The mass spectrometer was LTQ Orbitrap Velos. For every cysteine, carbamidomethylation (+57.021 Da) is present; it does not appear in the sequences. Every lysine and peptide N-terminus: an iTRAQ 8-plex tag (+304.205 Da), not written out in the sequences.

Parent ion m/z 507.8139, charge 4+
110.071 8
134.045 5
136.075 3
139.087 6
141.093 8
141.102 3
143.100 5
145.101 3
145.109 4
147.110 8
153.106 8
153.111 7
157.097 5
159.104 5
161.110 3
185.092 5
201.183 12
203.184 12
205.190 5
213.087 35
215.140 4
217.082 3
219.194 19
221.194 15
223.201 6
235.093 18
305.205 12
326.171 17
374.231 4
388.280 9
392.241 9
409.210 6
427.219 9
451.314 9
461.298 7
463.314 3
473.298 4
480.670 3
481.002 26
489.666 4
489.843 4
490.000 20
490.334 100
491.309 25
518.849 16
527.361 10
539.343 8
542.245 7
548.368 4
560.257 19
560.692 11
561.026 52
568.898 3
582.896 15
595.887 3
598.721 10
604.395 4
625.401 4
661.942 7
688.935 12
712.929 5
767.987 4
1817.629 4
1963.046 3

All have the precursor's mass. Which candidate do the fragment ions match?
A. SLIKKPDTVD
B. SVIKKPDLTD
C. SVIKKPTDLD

(B)

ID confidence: confident, 99%
Peak assignments: b5+++ 490.334; b7+++ 561.026; int. PD 213.087; b2 491.309; y5 560.257; y2 235.093; int. PDL 326.171; b4++ 518.849; b8+++ 598.721; b1 392.241; int. PDLT 427.219; y5-H2O 542.245; y1 134.045; int. PD-CO 185.092; y7++ 712.929; int. LT 215.140; b3 604.395; b2-H2O 473.298; y2-H2O 217.082; a2 463.314